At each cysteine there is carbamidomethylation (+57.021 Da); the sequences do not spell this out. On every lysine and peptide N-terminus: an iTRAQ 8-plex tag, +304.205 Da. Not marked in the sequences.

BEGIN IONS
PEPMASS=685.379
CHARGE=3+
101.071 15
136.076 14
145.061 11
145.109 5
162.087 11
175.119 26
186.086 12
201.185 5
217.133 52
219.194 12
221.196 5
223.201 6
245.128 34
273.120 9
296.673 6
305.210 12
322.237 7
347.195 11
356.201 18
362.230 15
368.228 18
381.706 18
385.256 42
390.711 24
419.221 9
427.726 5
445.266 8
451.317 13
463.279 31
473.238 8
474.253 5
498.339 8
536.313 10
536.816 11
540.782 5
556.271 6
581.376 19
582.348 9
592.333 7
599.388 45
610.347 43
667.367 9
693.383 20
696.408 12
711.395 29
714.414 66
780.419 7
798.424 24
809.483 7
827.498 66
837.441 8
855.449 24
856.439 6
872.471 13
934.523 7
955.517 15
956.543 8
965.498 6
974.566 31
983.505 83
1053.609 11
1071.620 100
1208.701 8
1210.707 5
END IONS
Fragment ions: 175.119 -> y1+, 385.256 -> y3+, 498.339 -> y4+, 599.388 -> y5+, 714.414 -> y6+, 827.498 -> y7+, 974.566 -> y8+, 1071.620 -> y9+, 536.313 -> y9++, 362.230 -> b1+, 463.279 -> b2+, 610.347 -> b3+, 711.395 -> b4+, 798.424 -> b5+, 855.449 -> b6+, 983.505 -> b7+, 368.228 -> y3-NH3+, 581.376 -> y5-H2O+, 696.408 -> y6-H2O+, 809.483 -> y7-H2O+, 1053.609 -> y9-H2O+, 445.266 -> b2-H2O+, 592.333 -> b3-H2O+, 693.383 -> b4-H2O+, 780.419 -> b5-H2O+, 837.441 -> b6-H2O+, 965.498 -> b7-H2O+, 582.348 -> a3+, 955.517 -> a7+, 145.061 -> int(SG), 186.086 -> int(GQ), 217.133 -> int(PF-CO), 245.128 -> int(PF), 273.120 -> int(SGQ), 473.238 -> int(PFLD), 101.071 -> imm. Q, 305.210 -> intact tag, 536.816 -> y9++ isotope
Proposed peptide: GTFTSGQPFLDTIPLR (secure, 99%)
Chemical formula: C87[13C]7H148N23[15N]O27; Calculated monoisotopic mass: 2053.1151 Da; Share of listed intensity explained: 80%; Bonds covered: 14 of 15; Protein's organism: Phaeodactylum tricornutum; Measured neutral mass: 2053.115 Da

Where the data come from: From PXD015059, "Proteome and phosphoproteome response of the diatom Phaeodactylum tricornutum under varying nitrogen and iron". Organism: Phaeodactylum tricornutum. Recorded for this sample: material: cells. Protease used: trypsin. Data were collected on LTQ Orbitrap Velos.